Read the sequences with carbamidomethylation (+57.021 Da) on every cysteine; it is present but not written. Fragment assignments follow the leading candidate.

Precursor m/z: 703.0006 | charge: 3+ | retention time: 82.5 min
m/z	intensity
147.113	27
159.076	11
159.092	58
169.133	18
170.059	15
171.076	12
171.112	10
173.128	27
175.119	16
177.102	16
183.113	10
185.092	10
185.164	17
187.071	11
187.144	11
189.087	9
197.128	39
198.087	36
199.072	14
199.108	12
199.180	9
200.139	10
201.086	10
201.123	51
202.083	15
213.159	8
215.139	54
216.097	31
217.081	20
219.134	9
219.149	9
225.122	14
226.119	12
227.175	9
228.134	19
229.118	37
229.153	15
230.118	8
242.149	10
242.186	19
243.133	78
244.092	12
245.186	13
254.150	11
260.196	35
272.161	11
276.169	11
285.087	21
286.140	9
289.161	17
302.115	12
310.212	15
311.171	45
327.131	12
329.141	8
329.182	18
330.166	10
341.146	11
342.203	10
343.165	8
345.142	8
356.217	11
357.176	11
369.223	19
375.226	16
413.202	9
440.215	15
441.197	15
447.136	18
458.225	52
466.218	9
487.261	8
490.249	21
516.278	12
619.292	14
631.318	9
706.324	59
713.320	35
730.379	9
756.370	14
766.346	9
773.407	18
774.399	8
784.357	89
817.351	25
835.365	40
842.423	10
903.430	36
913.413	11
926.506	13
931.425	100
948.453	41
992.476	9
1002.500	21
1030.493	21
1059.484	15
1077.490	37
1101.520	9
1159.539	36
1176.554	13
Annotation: 147.113 = y1 | 159.076 = a2 | 187.071 = b2 | 242.186 = y2-H2O | 260.196 = y2 | 330.166 = LES internal | 342.203 = VEL internal | 345.142 = SGEA internal | 375.226 = y3 | 447.136 = SEDD internal | 466.218 = b9++ | 490.249 = y4 | 619.292 = y5 | 706.324 = y6 | 713.320 = b7 | 766.346 = b8-H2O | 784.357 = b8 | 817.351 = y7-H2O | 835.365 = y7 | 903.430 = a9 | 913.413 = b9-H2O | 931.425 = b9 | 948.453 = y8 | 1002.500 = a10 | 1030.493 = b10 | 1059.484 = y9-H2O | 1077.490 = y9 | 1159.539 = b11 | 1176.554 = y10
Plausible peptides: {"EGRPSGEAFVELESEDDLK": "99%"}
Molecular formula: C89H139N23O36
Explained intensity: 39%
Backbone bonds with an ion: 13 of 18
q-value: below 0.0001
Protein's organism: Danio rerio

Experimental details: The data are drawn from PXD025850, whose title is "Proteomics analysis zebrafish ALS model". Species sampled: Danio rerio. Larvae lysed, TCA/acetone precipitation, urea, DTT reduction, iodoacetamide alkylation, trypsin digestion, C18 ZipTip cleanup; Easy-nLC II nanoLC on C18 column coupled to Q Exactive, data-dependent top17, 140 min gradient. Recorded for this sample: material: whole larvae; time: 6 days post fertilization. The protease here was trypsin. The peptides were measured on Q Exactive.